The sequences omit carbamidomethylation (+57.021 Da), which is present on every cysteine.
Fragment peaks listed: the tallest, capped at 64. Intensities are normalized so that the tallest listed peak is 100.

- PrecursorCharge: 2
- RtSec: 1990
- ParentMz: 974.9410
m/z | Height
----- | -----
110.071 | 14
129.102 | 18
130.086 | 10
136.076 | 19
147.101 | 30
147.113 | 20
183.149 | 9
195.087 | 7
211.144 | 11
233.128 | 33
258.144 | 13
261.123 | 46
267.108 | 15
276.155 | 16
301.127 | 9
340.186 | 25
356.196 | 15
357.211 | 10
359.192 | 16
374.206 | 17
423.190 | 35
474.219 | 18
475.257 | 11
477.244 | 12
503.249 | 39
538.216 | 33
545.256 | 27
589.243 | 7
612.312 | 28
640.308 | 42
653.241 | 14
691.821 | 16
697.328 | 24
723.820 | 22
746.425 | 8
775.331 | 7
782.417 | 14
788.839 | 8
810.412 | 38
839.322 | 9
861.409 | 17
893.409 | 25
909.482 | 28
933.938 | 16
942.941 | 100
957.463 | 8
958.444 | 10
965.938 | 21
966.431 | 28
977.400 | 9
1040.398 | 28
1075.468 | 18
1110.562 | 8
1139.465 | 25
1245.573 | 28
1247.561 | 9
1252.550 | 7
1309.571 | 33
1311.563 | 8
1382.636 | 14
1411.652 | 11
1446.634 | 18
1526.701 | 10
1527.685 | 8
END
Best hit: YPIEHGIVSNWDDM(ox)EK
Reliability: 0.99
Precursor mass error: +0.1 ppm | Matched intensity: 88% | Cleavages seen: 14 of 15 | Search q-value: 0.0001 | Order not fixed by the main ion series: S9-N10
Fragment ions:
mz,ion
942.94,precursor-CH4SO²⁺
261.12,b2
640.31,b5
503.25,b4
810.41,b7
423.19,y3
538.22,y4
1309.57,y11
233.13,a2
1245.57,y11-CH4SO
1040.40,y8
909.48,b8
966.43,precursor-NH3²⁺
612.31,a5
893.41,y15²⁺
1139.47,y9
340.19,internal PIE
697.33,b6
723.82,y12²⁺
965.94,precursor-H2O²⁺
147.11,y1
136.08,imm(Y)
1446.63,y12
1075.47,y9-CH4SO
129.10,y1-H2O
474.22,y4-CH4SO
861.41,y15-CH4SO²⁺
374.21,b3
691.82,y12-CH4SO²⁺
276.16,y2
359.19,y3-CH4SO
356.20,b3-H2O
267.11,internal EH
653.24,y5
782.42,a7
1382.64,y12-CH4SO
110.07,imm(H)
258.14,y2-H2O
477.24,internal PIEH
211.14,internal PI
1411.65,b12
475.26,a4
357.21,internal GIVS
130.09,y1-NH3
1526.70,b13
839.32,y6
183.15,internal PI-CO
301.13,internal NW
1110.56,b10
589.24,y5-CH4SO
195.09,internal HG
1252.55,y10

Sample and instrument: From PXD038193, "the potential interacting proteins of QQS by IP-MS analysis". Species of origin: Arabidopsis thaliana. The sample: material: anthers; time: flower stage 12-15; genotype: QQS overexpression (35S:QQS-GFP); extract: anti-GFP immunoprecipitation. enzyme=trypsin. Acquired on LTQ with HCD.